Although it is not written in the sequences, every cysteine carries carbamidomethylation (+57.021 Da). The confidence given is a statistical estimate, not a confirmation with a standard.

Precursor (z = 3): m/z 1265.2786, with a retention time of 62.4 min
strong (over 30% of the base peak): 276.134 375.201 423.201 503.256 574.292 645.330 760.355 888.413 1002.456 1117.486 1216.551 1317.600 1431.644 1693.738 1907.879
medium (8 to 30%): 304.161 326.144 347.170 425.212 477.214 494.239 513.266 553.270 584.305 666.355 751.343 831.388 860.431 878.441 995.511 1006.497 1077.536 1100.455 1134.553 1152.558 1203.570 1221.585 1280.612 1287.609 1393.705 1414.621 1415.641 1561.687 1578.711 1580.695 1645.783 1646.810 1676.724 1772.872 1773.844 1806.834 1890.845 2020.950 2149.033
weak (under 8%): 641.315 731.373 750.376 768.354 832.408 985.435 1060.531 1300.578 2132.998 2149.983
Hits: {"FQFAPSSIQAGSPNNVQITLDFNTVDNGADAAQAER": "near certain, 99%"}
Mods: none | Chemical formula: C163H249N47O58 | Precursor mass error: +4.2 ppm | Share of listed intensity explained: 86% | Measured neutral mass: 3792.814 Da | Order not shown by the fragments: F1-Q2, P5-I8, P13-V16, E35-R36
Labelled peaks:
1117.486 → y11+
276.134 → b2+
1002.456 → y10+
1216.551 → y12+
645.330 → y6+
1693.738 → y16+
423.201 → b3+
888.413 → y9+
1317.600 → y13+
1431.644 → y14+
503.256 → y4+
760.355 → y7+
375.201 → y3+
1907.879 → y18+
574.292 → y5+
494.239 → b4+
1578.711 → y15+
1221.585 → b12+
1077.536 → b10+
1006.497 → b9+
1806.834 → y17+
513.266 → int PSSIQ
878.441 → b8+
304.161 → y2+
1414.621 → y14-NH3+
831.388 → y8+
553.270 → int PNNVQ
1645.783 → b16+
1676.724 → y16-NH3+
1890.845 → y18-NH3+
584.305 → int PSSIQA
1134.553 → b11+
1203.570 → b12-H2O+
425.212 → int PNNV
860.431 → b8-H2O+
1561.687 → y15-NH3+
2020.950 → y19+
1100.455 → y11-NH3+
326.144 → int PNN
1773.844 → b17+
477.214 → b4-NH3+
666.355 → int PNNVQI
347.170 → int QFA
985.435 → y10-NH3+
1300.578 → y13-NH3+

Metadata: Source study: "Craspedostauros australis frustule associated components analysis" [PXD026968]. Sample: Craspedostauros australis. Sample conditions: material: frustule (cell wall) extract. The proteins were cleaved with trypsin. Acquisition was done on Q Exactive HF.